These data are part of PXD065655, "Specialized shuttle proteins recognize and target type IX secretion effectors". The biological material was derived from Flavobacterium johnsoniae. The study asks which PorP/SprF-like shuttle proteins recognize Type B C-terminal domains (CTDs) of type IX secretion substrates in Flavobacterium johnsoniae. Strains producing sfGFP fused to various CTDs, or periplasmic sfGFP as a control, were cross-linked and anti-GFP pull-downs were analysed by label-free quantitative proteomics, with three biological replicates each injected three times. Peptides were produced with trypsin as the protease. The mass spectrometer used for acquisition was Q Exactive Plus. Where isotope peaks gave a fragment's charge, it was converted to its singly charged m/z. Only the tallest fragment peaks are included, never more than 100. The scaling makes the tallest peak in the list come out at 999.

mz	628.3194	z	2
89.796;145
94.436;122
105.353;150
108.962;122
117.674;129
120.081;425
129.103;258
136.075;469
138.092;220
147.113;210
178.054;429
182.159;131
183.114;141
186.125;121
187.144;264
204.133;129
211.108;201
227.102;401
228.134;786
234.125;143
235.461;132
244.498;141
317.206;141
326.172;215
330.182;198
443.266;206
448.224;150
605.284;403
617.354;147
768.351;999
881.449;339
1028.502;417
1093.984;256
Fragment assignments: 120.081 [immonium F] | 129.103 [y1-H2O] | 136.075 [immonium Y] | 147.113 [y1] | 211.108 [b2-NH3] | 228.134 [b2] | 605.284 [y5] | 768.351 [y6] | 1028.502 [y8]
Leading candidate: LNFLYTQNDK
Posterior probability: 99%
Modified residues: none; Formula: C57H86N14O18; Calculated mass: 1254.6245 Da; Precursor error: -0.2 ppm; Matched intensity: 48%; Backbone bonds with an ion: 4 of 9; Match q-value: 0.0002; Stretches of unproven order: L1-N2, F3-L4, T6-D9